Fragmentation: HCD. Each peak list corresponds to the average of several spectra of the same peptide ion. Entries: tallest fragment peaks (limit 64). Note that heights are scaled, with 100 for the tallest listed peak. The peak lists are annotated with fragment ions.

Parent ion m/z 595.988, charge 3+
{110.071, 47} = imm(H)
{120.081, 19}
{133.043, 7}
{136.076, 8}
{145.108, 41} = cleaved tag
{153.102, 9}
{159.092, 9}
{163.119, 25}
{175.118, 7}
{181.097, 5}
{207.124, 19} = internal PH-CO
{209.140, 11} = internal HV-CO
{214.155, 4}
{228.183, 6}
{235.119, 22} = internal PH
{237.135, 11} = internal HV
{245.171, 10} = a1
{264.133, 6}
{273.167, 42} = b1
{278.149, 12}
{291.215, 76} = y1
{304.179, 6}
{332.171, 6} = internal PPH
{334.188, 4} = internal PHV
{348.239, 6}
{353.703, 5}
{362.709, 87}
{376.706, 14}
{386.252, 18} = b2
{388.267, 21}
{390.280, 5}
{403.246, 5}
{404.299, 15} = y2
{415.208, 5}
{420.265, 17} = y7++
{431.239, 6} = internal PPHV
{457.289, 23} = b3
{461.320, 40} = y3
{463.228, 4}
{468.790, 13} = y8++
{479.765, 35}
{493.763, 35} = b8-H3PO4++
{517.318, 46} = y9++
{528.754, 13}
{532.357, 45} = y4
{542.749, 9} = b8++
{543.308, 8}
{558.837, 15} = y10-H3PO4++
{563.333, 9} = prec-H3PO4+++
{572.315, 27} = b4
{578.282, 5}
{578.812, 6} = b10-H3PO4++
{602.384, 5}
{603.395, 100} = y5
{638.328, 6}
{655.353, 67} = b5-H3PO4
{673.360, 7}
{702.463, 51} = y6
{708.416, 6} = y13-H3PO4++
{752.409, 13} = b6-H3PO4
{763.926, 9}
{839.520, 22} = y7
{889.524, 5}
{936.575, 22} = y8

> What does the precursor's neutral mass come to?
By the relation M = (m/z − 1.00728) × 3, M is 1784.942 Da.

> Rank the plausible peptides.
(itraq4)-QIADT(ph)PPHVAAGLK(itraq4)
How sure: 0.99
Other contenders: -

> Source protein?
Splicing factor 45 (Rbm17, Q8JZX4), residues 67 to 80.

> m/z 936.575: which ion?
The ion y8 accounts for m/z 936.575: the last 8 residues (PHVAAGLK), charge 1+.